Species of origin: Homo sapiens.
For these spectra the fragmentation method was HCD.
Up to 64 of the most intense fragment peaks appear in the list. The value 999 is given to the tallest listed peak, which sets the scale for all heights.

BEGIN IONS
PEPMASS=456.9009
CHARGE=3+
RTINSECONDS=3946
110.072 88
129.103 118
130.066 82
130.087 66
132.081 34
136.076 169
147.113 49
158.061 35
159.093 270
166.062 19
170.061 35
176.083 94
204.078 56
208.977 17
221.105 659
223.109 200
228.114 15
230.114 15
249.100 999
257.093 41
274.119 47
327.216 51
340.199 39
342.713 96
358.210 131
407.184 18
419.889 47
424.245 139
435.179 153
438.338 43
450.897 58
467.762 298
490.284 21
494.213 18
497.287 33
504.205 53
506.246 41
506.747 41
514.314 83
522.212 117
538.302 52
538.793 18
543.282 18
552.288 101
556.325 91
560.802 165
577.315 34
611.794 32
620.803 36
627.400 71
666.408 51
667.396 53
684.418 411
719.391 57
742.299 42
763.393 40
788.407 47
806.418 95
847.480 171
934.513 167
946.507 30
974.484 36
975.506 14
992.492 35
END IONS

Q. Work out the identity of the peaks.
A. 110.072 = imm(H), 129.103 = y1-H2O, 130.087 = y1-NH3, 136.076 = imm(Y), 147.113 = y1, 159.093 = imm(W), 221.105 = a2, 249.100 = b2, 274.119 = internal-WS, 327.216 = internal-GLR, 340.199 = y4-H2O, 342.713 = y7++, 358.210 = y4, 407.184 = a3, 419.889 = y11+++, 424.245 = y8++, 435.179 = b3, 450.897 = precursor-H2O+++, 467.762 = y9++, 497.287 = y5-NH3, 504.205 = b4-H2O, 506.246 = b8++, 506.747 = b8++ iso1, 514.314 = y5, 522.212 = b4, 552.288 = y10-NH3++, 560.802 = y10++, 611.794 = b11++, 627.400 = y6, 667.396 = y7-NH3, 684.418 = y7, 742.299 = b6, 847.480 = y8, 934.513 = y9

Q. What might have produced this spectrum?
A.
1. [-17.0265]-QHWSYGLRPGGK (0.99)